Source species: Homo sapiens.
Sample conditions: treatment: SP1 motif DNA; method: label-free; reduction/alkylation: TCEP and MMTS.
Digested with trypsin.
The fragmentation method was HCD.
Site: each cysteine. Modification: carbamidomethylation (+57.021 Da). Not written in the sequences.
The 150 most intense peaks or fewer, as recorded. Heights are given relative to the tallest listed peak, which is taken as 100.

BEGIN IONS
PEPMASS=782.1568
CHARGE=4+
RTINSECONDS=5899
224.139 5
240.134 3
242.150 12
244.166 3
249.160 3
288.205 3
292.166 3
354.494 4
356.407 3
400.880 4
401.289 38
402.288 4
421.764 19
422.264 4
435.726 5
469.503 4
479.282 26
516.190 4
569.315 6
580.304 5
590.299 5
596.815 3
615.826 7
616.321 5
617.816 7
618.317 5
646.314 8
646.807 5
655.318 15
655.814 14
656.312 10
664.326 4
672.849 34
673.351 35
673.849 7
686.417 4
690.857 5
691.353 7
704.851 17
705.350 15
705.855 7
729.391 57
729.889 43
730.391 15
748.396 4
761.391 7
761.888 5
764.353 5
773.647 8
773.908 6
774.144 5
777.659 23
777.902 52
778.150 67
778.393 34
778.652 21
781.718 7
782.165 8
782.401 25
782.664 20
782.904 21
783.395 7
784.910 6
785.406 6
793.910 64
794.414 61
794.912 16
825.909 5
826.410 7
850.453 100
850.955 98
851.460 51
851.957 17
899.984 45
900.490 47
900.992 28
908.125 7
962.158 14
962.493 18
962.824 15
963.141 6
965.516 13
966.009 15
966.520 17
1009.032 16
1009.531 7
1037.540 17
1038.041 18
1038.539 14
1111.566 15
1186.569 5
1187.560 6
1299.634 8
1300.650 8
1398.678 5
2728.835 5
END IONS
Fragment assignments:
  288.205 y2 +IR
  401.289 y3 +I
  686.417 y6 +GID
  421.764 y7^2 +R
  479.282 y8^2 +D
  580.304 y10^2 +SD
  615.826 y11^2 +A
  672.849 y12^2 +N
  729.391 y13^2 +L
  793.910 y14^2 +E
  850.453 y15^2 +L
  899.984 y16^2 +V
  965.516 y17^2 +M
  1009.032 y18^2 +S
  1037.540 y19^2 +G
  962.158 y25^3
  242.150 b2 +QL
  664.326 b11^2
  784.910 y14-H2O^2
  224.139 b2-H2O
  590.299 b10-NH3^2
  655.318 b11-H2O^2
  704.851 b12-H2O^2
  761.391 b13-H2O^2
  825.909 b14-H2O^2
  826.410 b14-NH3^2
  777.659 parent-H2O^4
  777.902 parent-NH3^4
  292.166 int(YK)
  422.264 y7^2+i
  655.814 b11-H2O^2+i
  656.312 b11-H2O^2+2i
  673.351 y12^2+i
  673.849 y12^2+2i
  705.350 b12-H2O^2+i
  705.855 b12-H2O^2+2i
  729.889 y13^2+i
  730.391 y13^2+2i
  761.888 b13-H2O^2+i
  778.150 parent-NH3^4+i
  785.406 y14-H2O^2+i
  794.414 y14^2+i
  794.912 y14^2+2i
  850.955 y15^2+i
  851.460 y15^2+2i
  851.957 y15^2+3i
  900.490 y16^2+i
  900.992 y16^2+2i
  962.493 y25^3+i
  962.824 y25^3+2i
  966.009 y17^2+i
  1009.531 y18^2+i
  1038.041 y19^2+i
  1038.539 y19^2+2i
Best match: QLYKDKEFGSMVLELNASDDRGIDIIR
ID confidence: 0.99
Runners-up: none in contention
Modifications: none | Precursor mass error: +3.8 ppm | Bond coverage: 16 of 26 | Taxon: Homo sapiens | Precursor neutral mass: 3124.598 Da | Residues whose order the peaks leave open: Q1-L2, Y3-F8, S18-D19, G22-D24, I26-R27